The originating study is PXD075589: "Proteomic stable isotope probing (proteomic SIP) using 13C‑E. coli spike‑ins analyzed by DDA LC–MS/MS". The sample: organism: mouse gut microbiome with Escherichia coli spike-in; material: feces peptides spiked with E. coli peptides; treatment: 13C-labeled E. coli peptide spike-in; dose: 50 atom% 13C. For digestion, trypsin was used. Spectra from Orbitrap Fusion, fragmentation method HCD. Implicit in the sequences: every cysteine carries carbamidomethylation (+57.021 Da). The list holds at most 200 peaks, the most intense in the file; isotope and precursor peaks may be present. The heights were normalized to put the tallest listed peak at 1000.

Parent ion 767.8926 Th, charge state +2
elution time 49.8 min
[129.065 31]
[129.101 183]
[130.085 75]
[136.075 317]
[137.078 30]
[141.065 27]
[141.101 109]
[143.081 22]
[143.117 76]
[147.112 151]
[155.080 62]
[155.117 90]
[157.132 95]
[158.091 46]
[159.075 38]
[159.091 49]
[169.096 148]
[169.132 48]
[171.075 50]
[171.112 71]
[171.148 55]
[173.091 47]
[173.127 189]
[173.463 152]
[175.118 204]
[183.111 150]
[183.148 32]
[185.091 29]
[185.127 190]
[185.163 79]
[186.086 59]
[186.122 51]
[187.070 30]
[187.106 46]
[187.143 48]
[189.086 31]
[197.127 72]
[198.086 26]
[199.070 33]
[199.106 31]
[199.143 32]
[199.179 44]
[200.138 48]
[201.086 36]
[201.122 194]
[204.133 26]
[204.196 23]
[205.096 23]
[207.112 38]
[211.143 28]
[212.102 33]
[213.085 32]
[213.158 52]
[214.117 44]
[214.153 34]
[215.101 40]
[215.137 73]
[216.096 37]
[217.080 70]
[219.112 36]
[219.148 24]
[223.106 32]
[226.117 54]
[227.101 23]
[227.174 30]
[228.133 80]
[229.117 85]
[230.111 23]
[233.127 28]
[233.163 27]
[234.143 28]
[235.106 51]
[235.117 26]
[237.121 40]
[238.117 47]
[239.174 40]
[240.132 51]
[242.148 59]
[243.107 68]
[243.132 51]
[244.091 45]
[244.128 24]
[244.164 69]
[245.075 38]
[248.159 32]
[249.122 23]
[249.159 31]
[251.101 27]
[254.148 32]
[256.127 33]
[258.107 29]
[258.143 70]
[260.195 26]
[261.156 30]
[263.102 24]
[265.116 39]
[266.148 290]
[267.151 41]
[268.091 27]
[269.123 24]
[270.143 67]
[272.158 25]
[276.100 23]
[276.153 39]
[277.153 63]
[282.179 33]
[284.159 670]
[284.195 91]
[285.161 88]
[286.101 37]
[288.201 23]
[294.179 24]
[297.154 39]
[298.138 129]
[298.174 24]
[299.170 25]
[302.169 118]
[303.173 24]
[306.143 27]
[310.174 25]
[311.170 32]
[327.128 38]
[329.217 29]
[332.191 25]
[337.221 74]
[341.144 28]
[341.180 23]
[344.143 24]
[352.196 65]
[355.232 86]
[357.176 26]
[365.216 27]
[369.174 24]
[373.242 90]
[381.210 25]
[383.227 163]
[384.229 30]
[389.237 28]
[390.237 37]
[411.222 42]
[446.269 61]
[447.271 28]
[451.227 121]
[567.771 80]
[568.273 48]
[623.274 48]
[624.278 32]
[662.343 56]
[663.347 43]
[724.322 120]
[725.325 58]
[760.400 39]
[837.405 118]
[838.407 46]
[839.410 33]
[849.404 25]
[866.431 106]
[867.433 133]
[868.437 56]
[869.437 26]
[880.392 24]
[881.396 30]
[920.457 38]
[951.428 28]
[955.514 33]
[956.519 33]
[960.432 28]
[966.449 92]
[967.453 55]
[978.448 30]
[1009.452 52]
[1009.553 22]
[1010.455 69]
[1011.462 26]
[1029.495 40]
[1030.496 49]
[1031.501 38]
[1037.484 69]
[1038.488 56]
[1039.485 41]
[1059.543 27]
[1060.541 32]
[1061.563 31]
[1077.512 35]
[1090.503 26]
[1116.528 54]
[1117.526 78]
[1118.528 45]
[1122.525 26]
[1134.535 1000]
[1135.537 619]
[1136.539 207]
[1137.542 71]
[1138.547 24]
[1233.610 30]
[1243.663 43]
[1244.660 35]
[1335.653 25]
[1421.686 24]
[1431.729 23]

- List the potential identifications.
  ISTVPAEITGDFER
Confidence: secure, 99%
Could also be: none in contention

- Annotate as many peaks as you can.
  y1-NH3 158.091 | a2 173.127 | y1 175.118 | b2-H2O 183.111 | b2 201.122 | internal ITG-H2O 254.148 | internal ITG 272.158 | b3-H2O 284.159 | b3-H2O isotope 285.161 | internal PAE 298.138 | internal TVP 298.174 | b3 302.169 | b3 isotope 303.173 | b4-H2O 383.227 | b4-H2O isotope 384.229 | internal PAEI 411.222 | y3 451.227 | y10++ 567.771 | y10++ isotope 568.273 | y5 623.274 | y5 isotope 624.278 | y6 724.322 | y6 isotope 725.325 | y7 837.405 | y7 isotope 838.407 | y7 2nd isotope 839.410 | y8 966.449 | y8 isotope 967.453 | y9 1037.484 | y9 isotope 1038.488 | y9 2nd isotope 1039.485 | y10-H2O 1116.528 | y10 1134.535 | y10 isotope 1135.537 | y10 2nd isotope 1136.539 | y10 3rd isotope 1137.542 | y11 1233.610 | y13 1421.686
Likely interfering peptide: LAVVNGAM[Oxidation]VSTPHYSSGLLIEK/3 at m/z 768.08, with y1 147.112 | b2 185.127 | y2 276.153 | b3 284.195 | y3 389.237 | y9 1009.553 | b11 1059.543 | y11 1243.663 | y13 1431.729